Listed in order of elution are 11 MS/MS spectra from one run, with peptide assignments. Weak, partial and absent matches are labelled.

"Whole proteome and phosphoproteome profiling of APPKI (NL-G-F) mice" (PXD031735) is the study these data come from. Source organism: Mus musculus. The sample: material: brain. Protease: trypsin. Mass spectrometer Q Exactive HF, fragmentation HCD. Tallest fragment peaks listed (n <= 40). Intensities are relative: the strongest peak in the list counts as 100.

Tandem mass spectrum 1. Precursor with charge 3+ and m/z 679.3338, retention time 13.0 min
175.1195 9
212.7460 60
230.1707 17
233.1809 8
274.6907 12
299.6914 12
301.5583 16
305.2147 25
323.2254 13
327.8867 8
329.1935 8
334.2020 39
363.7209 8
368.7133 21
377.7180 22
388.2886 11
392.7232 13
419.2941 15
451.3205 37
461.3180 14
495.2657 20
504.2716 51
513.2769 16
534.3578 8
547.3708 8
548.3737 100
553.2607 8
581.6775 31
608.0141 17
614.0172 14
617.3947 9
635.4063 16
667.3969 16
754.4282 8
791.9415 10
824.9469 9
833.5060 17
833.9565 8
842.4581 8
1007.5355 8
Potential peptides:
1. (+304.21)-RHS(+79.97)SPSS(+79.97)PTSPK(+304.21) 0.75
2. (+304.21)-RHS(+79.97)SPS(+79.97)SPTSPK(+304.21) 0.15
From protein: Cyclin-dependent kinase 14 (Cdk14, O35495)
Peak assignments (best match): y2++ at 274.6907, b2++ at 299.6914, tag ion at 305.2147, b3-H3PO4++ at 334.2020, b4-H3PO4++ at 377.7180, y1 at 451.3205, b1 at 461.3180, y2 at 548.3737, b7-H3PO4++ at 553.2607, y3-H2O at 617.3947, y3 at 635.4063, b3-H3PO4 at 667.3969, b4-H3PO4 at 754.4282, y5 at 833.5060

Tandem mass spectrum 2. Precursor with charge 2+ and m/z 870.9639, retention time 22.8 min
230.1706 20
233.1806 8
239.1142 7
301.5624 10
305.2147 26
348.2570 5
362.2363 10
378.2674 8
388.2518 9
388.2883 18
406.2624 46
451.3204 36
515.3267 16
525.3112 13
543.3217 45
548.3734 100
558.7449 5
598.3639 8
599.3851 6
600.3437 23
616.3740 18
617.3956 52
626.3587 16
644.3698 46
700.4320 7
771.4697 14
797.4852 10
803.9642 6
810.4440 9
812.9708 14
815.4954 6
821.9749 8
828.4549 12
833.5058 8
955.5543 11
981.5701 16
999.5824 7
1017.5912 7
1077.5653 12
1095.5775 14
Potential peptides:
1. (+304.21)-THTPSPTS(+79.97)PK(+304.21) 0.90
Matched intensity: 68%; Cleavages seen: 6 of 9; From protein: Adenylyl cyclase-associated protein 2 (Cap2, Q9CYT6)
Peak assignments: internal-HT at 239.1142, tag ion at 305.2147, a1 at 378.2674, b1 at 406.2624, y1 at 451.3204, a2 at 515.3267, b2-H2O at 525.3112, b2 at 543.3217, y2 at 548.3734, a3 at 616.3740, y3-H3PO4 at 617.3956, b3-H2O at 626.3587, b3 at 644.3698, b5-H2O at 810.4440, y5-H3PO4 at 815.4954, precursor-H3PO4++ at 821.9749, b5 at 828.4549, y7-H3PO4 at 999.5824, b8-H3PO4 at 1095.5775

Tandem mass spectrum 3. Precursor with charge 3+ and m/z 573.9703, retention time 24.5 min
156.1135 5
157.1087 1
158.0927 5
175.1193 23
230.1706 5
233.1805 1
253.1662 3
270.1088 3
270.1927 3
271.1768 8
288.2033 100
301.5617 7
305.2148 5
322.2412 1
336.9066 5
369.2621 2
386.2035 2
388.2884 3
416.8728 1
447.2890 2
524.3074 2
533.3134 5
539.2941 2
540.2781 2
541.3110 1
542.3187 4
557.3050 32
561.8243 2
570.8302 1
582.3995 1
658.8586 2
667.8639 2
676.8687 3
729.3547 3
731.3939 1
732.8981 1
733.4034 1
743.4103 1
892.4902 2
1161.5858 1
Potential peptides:
1. (+304.21)-K(+304.21)SS(+79.97)GDGPDLR 0.70
2. (+304.21)-K(+304.21)S(+79.97)SGDGPDLR 0.30
From protein: Nitric oxide synthase 1 (Nos1, Q9Z0J4)
Peak assignments (best match): y1-H2O at 157.1087, y1-NH3 at 158.0927, y1 at 175.1193, internal-DGP at 270.1088, y2-H2O at 270.1927, y2-NH3 at 271.1768, y2 at 288.2033, tag ion at 305.2148, b1++ at 369.2621, y3-NH3 at 386.2035, b3-H3PO4++ at 447.2890, b5-H3PO4++ at 533.3134, y5-H2O at 539.2941, y5-NH3 at 540.2781, precursor-H3PO4+++ at 541.3110, y5 at 557.3050, b6-H3PO4++ at 561.8243, b8-H3PO4++ at 667.8639, y7 at 729.3547

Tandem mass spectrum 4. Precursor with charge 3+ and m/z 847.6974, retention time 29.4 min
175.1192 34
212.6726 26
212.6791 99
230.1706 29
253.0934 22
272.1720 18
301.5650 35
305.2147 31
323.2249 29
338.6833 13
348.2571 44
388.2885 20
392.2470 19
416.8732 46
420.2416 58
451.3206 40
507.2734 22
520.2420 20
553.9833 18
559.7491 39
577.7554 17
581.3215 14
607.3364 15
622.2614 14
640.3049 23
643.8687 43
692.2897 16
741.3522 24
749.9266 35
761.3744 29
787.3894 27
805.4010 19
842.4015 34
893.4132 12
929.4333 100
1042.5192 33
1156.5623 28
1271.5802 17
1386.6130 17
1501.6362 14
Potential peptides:
1. (+304.21)-DSTS(+79.97)QHDDDNISTTSGFSSR 0.55
2. (+304.21)-DST(+79.97)SQHDDDNISTTSGFSSR 0.40
From protein: Nuclear pore complex protein Nup153 (Nup153, E9Q3G8)
Peak assignments (best match): y1 at 175.1192, tag ion at 305.2147, a1 at 392.2470, b1 at 420.2416, b2 at 507.2734, y6 at 640.3049, y7 at 741.3522, b5-H3PO4 at 805.4010, y8 at 842.4015, y9 at 929.4333, y10 at 1042.5192, y11 at 1156.5623, y12 at 1271.5802, y13 at 1386.6130, y14 at 1501.6362

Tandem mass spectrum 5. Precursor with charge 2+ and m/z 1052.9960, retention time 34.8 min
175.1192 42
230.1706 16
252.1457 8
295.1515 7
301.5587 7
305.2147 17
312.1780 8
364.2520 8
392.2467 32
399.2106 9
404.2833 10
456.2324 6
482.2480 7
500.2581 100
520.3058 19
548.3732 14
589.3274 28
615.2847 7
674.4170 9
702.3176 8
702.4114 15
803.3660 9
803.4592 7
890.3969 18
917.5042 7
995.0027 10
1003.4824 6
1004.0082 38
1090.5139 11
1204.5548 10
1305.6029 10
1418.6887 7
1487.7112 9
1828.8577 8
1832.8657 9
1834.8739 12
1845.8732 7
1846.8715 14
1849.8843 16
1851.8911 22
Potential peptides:
1. (+304.21)-SQS(+79.97)LTNSLSTSDTSHR 0.99
Matched intensity: 72%; Cleavages seen: 15 of 15; From protein: Synapsin-3 (Syn3, Q8JZP2)
Peak assignments: y1 at 175.1192, y2-NH3 at 295.1515, tag ion at 305.2147, y2 at 312.1780, a1 at 364.2520, b1 at 392.2467, y3 at 399.2106, y4-H2O at 482.2480, y4 at 500.2581, b2 at 520.3058, b3-H3PO4 at 589.3274, y5 at 615.2847, y6 at 702.3176, b4-H3PO4 at 702.4114, y7 at 803.3660, b5-H3PO4 at 803.4592, y8 at 890.3969, b6-H3PO4 at 917.5042, y9 at 1003.4824, precursor-H3PO4++ at 1004.0082, y10 at 1090.5139, y11 at 1204.5548, y12 at 1305.6029, y13 at 1418.6887, y14-H3PO4 at 1487.7112

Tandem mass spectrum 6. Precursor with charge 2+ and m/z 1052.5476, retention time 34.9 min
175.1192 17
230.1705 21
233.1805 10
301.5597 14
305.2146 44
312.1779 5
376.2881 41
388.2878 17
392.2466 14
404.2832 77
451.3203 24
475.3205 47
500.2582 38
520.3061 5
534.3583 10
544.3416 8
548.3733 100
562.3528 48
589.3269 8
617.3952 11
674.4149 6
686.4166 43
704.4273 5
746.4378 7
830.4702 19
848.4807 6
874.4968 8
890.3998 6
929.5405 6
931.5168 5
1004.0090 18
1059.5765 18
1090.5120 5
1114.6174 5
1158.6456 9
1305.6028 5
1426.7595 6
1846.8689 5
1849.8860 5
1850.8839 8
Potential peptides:
1. (+304.21)-VASPSQGQVGSSS(+79.97)PK(+304.21) 0.90
2. (+304.21)-VASPSQGQVGSS(+79.97)SPK(+304.21) 0.05
Matched intensity: 62%; Cleavages seen: 10 of 14; From protein: Plakophilin-4 (Pkp4, Q68FH0)
Peak assignments (best match): tag ion at 305.2146, a1 at 376.2881, b1 at 404.2832, y1 at 451.3203, b2 at 475.3205, a3 at 534.3583, b3-H2O at 544.3416, y2 at 548.3733, b3 at 562.3528, y3-H3PO4 at 617.3952, y4-H3PO4 at 704.4273, b5 at 746.4378, y6-H3PO4 at 848.4807, b6 at 874.4968, b7 at 931.5168, b8 at 1059.5765, b9 at 1158.6456

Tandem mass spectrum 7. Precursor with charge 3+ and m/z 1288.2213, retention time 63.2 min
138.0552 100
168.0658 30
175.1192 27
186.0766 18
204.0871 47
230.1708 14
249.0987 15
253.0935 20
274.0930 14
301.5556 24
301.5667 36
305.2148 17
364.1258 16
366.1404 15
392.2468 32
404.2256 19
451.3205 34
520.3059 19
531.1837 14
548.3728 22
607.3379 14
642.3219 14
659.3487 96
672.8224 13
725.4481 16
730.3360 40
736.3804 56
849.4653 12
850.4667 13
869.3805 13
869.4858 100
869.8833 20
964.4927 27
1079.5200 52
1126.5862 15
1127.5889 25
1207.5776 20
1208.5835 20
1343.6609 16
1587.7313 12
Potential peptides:
1. (+304.21)-SQSELDDQHDYDSVASDEDT(+79.97)DQEPLPSAGATR 0.35
2. (+304.21)-SQSELDDQHDYDSVAS(+79.97)DEDTDQEPLPSAGATR 0.35
3. (+304.21)-SQSELDDQHDYDS(+79.97)VASDEDTDQEPLPSAGATR 0.25
From protein: ARF GTPase-activating protein GIT1 (Git1, Q68FF6)
Peak assignments (best match): y1 at 175.1192, internal-HD at 253.0935, tag ion at 305.2148, b1 at 392.2468, y4 at 404.2256, b2 at 520.3059, internal-HDYD at 531.1837, b3 at 607.3379, y7-NH3 at 642.3219, y7 at 659.3487, b9++ at 672.8224, b10++ at 730.3360, b4 at 736.3804, b5 at 849.4653, b5 isotope at 850.4667, b12++ at 869.3805, y9 at 869.4858, b12++ isotope at 869.8833, b6 at 964.4927, b7 at 1079.5200, y11 at 1126.5862, b8 at 1207.5776, b8 isotope at 1208.5835

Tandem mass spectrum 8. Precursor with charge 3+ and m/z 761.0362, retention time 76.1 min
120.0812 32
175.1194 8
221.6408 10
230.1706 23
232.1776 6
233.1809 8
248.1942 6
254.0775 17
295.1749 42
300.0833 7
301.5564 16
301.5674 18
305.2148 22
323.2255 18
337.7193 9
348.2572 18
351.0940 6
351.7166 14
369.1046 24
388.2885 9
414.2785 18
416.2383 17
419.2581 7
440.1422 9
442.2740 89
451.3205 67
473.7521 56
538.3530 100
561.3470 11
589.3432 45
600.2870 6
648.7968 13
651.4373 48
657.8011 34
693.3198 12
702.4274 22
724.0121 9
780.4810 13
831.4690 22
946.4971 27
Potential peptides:
1. (+304.21)-HFLEDSS(+79.97)DDAELSK(+304.21) 0.55
2. (+304.21)-HFLEDS(+79.97)SDDAELSK(+304.21) 0.40
From protein: Septin-4 (Septin4, P28661)
Peak assignments (best match): Imm-F at 120.0812, b1++ at 221.6408, b2++ at 295.1749, tag ion at 305.2148, b3++ at 351.7166, a1 at 414.2785, b4++ at 416.2383, b1 at 442.2740, y1 at 451.3205, b5++ at 473.7521, y2 at 538.3530, a2 at 561.3470, b2 at 589.3432, y3 at 651.4373, b3 at 702.4274, y4 at 780.4810, b4 at 831.4690, b5 at 946.4971

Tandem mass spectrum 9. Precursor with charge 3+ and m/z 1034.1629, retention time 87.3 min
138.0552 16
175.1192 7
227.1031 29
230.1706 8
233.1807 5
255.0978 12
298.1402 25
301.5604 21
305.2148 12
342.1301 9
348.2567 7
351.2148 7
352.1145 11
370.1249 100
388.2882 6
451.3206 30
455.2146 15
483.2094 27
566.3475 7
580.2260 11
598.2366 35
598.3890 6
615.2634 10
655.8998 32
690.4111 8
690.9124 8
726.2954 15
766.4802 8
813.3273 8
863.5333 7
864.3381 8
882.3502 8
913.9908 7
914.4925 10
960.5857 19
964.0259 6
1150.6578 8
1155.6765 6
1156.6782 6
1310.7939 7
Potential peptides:
1. (+42.01)-M(+15.99)EDIDQSSLVSSSADS(+79.97)PPRPPPAFK(+304.21) 0.85
2. something else 0.15
Matched intensity: 61%; Cleavages seen: 6 of 24; From protein: Reticulon-4 (Rtn4, Q99P72)
Peak assignments: b2-CH4SO at 255.0978, tag ion at 305.2148, internal-PPR at 351.2148, b3-CH4SO at 370.1249, y1 at 451.3206, b4-CH4SO at 483.2094, b5-CH4SO at 598.2366, y2 at 598.3890, y9++ at 655.8998, y10-H3PO4++ at 690.4111, y10-H3PO4++ isotope at 690.9124, b6-CH4SO at 726.2954, y4 at 766.4802, b7-CH4SO at 813.3273, y5 at 863.5333, y15-H3PO4++ at 913.9908, y15-H3PO4++ isotope at 914.4925, y6 at 960.5857, y9 at 1310.7939

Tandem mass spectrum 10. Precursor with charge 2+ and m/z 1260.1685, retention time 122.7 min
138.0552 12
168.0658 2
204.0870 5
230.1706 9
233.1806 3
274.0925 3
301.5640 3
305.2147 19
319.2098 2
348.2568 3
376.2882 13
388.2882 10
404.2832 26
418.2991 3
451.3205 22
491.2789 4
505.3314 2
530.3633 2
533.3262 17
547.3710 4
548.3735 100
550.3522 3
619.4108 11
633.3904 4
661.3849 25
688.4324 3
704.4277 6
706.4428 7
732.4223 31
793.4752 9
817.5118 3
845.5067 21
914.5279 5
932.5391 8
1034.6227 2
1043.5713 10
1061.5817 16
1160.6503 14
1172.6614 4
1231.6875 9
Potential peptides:
1. (+304.21)-VEQALSEVASS(+79.97)LQSSAPK(+304.21) 0.55
2. (+304.21)-VEQALSEVAS(+79.97)SLQSSAPK(+304.21) 0.40
From protein: Tetratricopeptide repeat protein 7B (Ttc7b, E9Q6P5)
Peak assignments (best match): tag ion at 305.2147, a1 at 376.2882, b1 at 404.2832, y1 at 451.3205, a2 at 505.3314, y2-H2O at 530.3633, b2 at 533.3262, y2 at 548.3735, y3 at 619.4108, a3 at 633.3904, b3 at 661.3849, y4-H2O at 688.4324, a4 at 704.4277, y4 at 706.4428, b4 at 732.4223, y5 at 793.4752, a5 at 817.5118, b5 at 845.5067, b6-H2O at 914.5279, b6 at 932.5391, y7 at 1034.6227, b7-H2O at 1043.5713, b7 at 1061.5817, b8 at 1160.6503, b9 at 1231.6875

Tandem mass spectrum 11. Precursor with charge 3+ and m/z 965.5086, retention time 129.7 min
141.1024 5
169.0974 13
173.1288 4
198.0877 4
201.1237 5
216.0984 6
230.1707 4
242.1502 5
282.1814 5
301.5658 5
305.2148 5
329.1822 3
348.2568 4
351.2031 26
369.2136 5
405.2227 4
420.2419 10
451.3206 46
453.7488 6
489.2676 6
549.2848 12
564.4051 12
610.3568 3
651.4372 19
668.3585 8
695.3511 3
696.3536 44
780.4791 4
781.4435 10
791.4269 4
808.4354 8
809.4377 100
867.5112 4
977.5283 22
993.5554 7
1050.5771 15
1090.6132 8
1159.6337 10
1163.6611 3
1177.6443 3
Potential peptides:
1. (+304.21)-DEFLPALSLQSGALGGS(+79.97)SESLK(+304.21) 0.95
Matched intensity: 87%; Cleavages seen: 13 of 21; From protein: Ankyrin-2 (Ank2, Q8C8R3)
Peak assignments: internal-PA-CO at 141.1024, internal-PA at 169.0974, internal-LS-CO at 173.1288, internal-QS-H2O at 198.0877, internal-LS at 201.1237, internal-QS at 216.0984, internal-LQ at 242.1502, internal-LPA at 282.1814, tag ion at 305.2148, internal-SLQ at 329.1822, internal-PALS at 369.2136, b1 at 420.2419, y1 at 451.3206, b2 at 549.2848, y2 at 564.4051, internal-PALSLQ at 610.3568, y3 at 651.4372, a3 at 668.3585, y11++ at 695.3511, b3 at 696.3536, y4 at 780.4791, a4 at 781.4435, b4-H2O at 791.4269, b4 at 809.4377, y5 at 867.5112, b6 at 977.5283, y7-H3PO4 at 993.5554, y8-H3PO4 at 1050.5771, b7 at 1090.6132, b8-H2O at 1159.6337, y9-H3PO4 at 1163.6611, b8 at 1177.6443